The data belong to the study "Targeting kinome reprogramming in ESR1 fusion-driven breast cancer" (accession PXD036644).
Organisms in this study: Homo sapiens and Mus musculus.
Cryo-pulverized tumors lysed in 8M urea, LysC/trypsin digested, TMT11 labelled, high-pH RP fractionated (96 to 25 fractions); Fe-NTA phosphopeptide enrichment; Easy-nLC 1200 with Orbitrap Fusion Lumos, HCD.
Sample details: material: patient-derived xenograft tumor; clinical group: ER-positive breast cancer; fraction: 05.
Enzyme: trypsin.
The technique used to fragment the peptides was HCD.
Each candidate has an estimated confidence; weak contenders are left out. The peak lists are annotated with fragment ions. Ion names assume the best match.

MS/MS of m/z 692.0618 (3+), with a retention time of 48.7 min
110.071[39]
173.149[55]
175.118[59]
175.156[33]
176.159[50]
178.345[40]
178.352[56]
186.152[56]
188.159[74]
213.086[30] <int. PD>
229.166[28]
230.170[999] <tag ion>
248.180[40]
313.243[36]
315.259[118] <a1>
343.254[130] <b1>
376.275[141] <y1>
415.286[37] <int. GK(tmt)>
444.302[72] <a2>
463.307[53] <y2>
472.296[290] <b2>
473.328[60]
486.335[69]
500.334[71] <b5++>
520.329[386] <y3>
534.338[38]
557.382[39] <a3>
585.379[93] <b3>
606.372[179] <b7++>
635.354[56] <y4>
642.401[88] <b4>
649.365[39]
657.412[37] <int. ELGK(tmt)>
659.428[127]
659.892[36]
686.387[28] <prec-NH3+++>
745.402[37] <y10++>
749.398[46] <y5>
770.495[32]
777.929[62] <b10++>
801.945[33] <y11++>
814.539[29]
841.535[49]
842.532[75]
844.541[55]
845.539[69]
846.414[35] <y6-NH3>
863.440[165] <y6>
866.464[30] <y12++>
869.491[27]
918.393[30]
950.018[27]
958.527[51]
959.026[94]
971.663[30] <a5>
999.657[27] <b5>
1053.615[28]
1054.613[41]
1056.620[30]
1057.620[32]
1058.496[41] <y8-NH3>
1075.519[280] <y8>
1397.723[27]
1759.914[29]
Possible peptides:
  (tmt)-LELGK(tmt)PDNNDGSK(tmt)	0.99
Modified residues: a TMT 6/10/11-plex tag on the N-terminus, a TMT 6/10/11-plex tag on K5 and a TMT 6/10/11-plex tag on K13; Molecular formula: C81[13C]12H155N20[15N]3O29; Intensity explained: 69%; Cleavages seen: 11 of 12; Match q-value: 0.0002; Neutral mass: 2073.164 Da; Order not shown by the fragments: P6-D7